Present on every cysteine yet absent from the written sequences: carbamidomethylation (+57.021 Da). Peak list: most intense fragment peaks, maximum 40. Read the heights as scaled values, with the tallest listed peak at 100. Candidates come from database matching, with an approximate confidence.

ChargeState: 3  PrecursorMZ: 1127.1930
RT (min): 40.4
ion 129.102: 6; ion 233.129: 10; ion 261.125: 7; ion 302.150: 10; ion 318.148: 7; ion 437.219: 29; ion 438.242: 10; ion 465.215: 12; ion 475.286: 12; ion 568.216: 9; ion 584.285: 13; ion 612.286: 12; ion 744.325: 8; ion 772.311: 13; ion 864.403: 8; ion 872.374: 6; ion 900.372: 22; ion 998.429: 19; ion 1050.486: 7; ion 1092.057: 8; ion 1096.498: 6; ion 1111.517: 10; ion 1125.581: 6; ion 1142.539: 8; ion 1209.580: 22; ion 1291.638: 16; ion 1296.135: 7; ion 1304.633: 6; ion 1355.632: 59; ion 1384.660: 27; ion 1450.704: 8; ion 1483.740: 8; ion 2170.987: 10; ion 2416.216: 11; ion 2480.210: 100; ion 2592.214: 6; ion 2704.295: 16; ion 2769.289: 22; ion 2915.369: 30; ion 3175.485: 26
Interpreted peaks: 475.286 (y5), 998.429 (y9), 1111.517 (y10 +I), 1355.632 (y12 +PF), 1483.740 (y13 +K), 864.403 (y15^2 +ED), 1050.486 (y19^2), 2170.987 (y20 +A), 1142.539 (y21^2 +I), 2480.210 (y23 +PV), 1304.633 (y24^2 +Q), 1384.660 (y25^2 +C), 2915.369 (y26 +F), 3175.485 (y28 +PY), 302.150 (b3 +FGP), 465.215 (b4 +Y), 612.286 (b5 +F), 772.311 (b6 +C), 900.372 (b7 +Q), 1096.498 (b9 +PV), 1209.580 (b10 +I), 1450.704 (b13 +AGL), 129.102 (y1-H2O), 1291.638 (y12-CH4SO), 2416.216 (y23-CH4SO), 1296.135 (y24-NH3^2), 2704.295 (y25-CH4SO), 437.219 (a4), 584.285 (a5), 872.374 (a7), 233.129 (int PY-CO), 261.125 (int PY), 318.148 (int GPY)
ID: FGPYFCQPVIAGLSDEDKPFICTM[Oxidation]DSIGAK (0.99)
Modifications: oxidation on M24
Molecular formula: C151H227N35O47S3
Calculated monoisotopic mass: 3378.5611 Da
Explained intensity: 89%
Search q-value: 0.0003
Order taken from the database: F1-G2, P8-V9, G12-L13, S14-D15, E16-D17, P19-F20, C22-D25, S26-K30

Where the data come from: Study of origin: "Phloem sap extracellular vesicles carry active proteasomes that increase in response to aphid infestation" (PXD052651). Sample: Cucumis melo var. momordica. The sample: material: phloem sap extracellular vesicles. Digestion: trypsin. Mass spectrometer: TripleTOF 5600.